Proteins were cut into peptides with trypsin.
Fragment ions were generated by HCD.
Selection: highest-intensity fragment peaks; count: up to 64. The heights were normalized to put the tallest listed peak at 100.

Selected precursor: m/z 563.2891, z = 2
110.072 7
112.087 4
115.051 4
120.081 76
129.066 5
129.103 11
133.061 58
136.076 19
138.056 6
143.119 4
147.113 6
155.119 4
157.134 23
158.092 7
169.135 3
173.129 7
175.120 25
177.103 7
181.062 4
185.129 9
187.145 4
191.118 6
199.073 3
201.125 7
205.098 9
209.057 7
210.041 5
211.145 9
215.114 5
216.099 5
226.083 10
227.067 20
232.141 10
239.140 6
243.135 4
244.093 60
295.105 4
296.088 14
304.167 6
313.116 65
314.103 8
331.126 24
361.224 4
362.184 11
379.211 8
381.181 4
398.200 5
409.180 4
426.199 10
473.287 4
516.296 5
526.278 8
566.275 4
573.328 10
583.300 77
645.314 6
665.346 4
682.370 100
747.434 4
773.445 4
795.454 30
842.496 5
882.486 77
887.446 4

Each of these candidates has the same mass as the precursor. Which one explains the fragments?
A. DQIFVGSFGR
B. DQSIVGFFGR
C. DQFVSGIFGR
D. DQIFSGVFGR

Pick B, DQSIVGFFGR. Compare the matched b and y ions: 5 for A, 10 for B, 5 for C and 5 for D.

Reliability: 99%
What each peak is: 112.09 R-NH3 immonium, 120.08 F immonium, 158.09 y(1)-NH3, 173.13 SI-CO internal, 175.12 y(1), 177.10 GF-CO internal, 201.13 SI internal, 205.10 GF internal, 215.11 y(2)-NH3, 216.10 a(2), 226.08 b(2)-H2O, 227.07 b(2)-NH3, 232.14 y(2), 244.09 b(2), 304.17 VGF internal, 313.12 b(3)-H2O, 314.10 b(3)-NH3, 331.13 b(3), 362.18 y(3)-NH3, 379.21 y(3), 426.20 b(4)-H2O, 526.28 y(4), 566.28 y(5)-NH3, 583.30 y(5), 665.35 y(6)-NH3, 682.37 y(6), 795.45 y(7), 882.49 y(8)